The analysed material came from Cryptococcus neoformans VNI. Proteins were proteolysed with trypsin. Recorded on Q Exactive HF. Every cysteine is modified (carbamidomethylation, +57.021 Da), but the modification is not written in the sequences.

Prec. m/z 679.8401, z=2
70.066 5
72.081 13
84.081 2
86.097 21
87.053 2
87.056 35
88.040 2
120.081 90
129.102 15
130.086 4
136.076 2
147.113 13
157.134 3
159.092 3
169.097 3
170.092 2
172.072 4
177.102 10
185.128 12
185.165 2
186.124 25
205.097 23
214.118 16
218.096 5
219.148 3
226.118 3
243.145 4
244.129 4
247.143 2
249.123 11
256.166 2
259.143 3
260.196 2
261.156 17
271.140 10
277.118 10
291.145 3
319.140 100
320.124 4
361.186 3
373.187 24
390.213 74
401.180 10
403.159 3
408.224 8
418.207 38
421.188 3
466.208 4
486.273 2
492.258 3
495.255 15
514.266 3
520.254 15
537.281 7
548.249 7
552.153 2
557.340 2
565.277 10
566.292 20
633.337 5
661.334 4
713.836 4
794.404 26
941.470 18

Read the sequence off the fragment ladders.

Converting the precursor at m/z 679.8401 (2+) to neutral mass gives 1357.666 Da.

Start at 19.018 (water plus a proton) and follow the y series from the C-terminus:
y1 147.113: +128.095 = K
y2 261.156: +114.043 = N
y3 408.224: +147.068 = F
y4 495.255: +87.031 = S
y5 566.292: +71.037 = A
y7 794.404: +228.112 = a gap (could be D + L/I, or E + V, or M + P, in either order)
y8 941.470: +147.066 = F
End of the y ladder to MH+: 417.20 = residues not identified by this step

b ions: N-terminus first, starting mass one proton (1.007):
b2 205.097: +204.090 = a gap (could be F + G, in either order)
b3 319.140: +114.043 = N
b4 418.207: +99.067 = V
b5 565.277: +147.070 = F

The steps fix (204.090 Da)NVF(228.112 Da)ASFNK, where a mass stands for residues that they leave open.

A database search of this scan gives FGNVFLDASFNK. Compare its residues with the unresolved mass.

204.090 = FG (calculated 204.090)
228.112 = LD (calculated 228.111)
Calculated mass 1357.667 Da; observed 1357.666 Da.

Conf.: very high, 99%
Peak identities: V immonium 72.081, K-17 immonium 84.081, L/I immonium 86.097, N immonium 87.056, D immonium 88.040, F immonium 120.081, y1-18 129.102, y1-17 130.086, y1 147.113, int(GN) 172.072, a2 177.102, int(NV-28) 186.124, b2 205.097, int(NV) 214.118, int(VF-28) 219.148, y2-18 243.145, y2-17 244.129, int(VF) 247.143, y2 261.156, int(GNV) 271.140, a3 291.145, b3 319.140, int(NVF) 361.186, y3-18 390.213, b4-17 401.180, y3 408.224, b4 418.207, y4 495.255, a5 537.281, b5-17 548.249, b5 565.277, y5 566.292, b6-17 661.334, y7 794.404, y8 941.470